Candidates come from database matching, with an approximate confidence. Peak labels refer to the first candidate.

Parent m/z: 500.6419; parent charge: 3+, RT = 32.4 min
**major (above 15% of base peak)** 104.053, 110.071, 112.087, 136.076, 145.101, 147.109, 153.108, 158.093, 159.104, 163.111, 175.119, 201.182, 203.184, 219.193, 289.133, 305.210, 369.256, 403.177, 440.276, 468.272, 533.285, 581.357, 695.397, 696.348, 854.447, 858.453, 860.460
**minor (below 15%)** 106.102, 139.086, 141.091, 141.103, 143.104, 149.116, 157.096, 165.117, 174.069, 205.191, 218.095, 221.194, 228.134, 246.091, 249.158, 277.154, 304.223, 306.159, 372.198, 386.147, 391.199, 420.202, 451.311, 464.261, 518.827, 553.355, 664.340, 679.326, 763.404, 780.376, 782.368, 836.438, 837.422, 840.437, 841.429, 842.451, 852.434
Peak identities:
y1+ 175.119
y4+ 464.261
y6+ 664.340
y7+ 763.404
b1++ 369.256
b4++ 518.827
y1-NH3+ 158.093
imm R-NH3 112.087
whole tag 305.210
Sequence: (+304.21)-K(+304.21)VAEAFAR
Confidence: high, 90%
Other contenders: none found
Modified residues: an iTRAQ 8-plex tag on the N-terminus and an iTRAQ 8-plex tag on K1 | Calculated monoisotopic mass: 1498.9081 Da | Intensity explained: 17% | Observed mass: 1498.904 Da | Order taken from the database: A3-E4, A5-A7

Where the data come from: Sample origin: Capra hircus. Sample details: strain: Anhui white goat; material: ovary; itraq mix: prepubertal and pubertal ovaries. Digested with trypsin. The instrument was Q Exactive HF.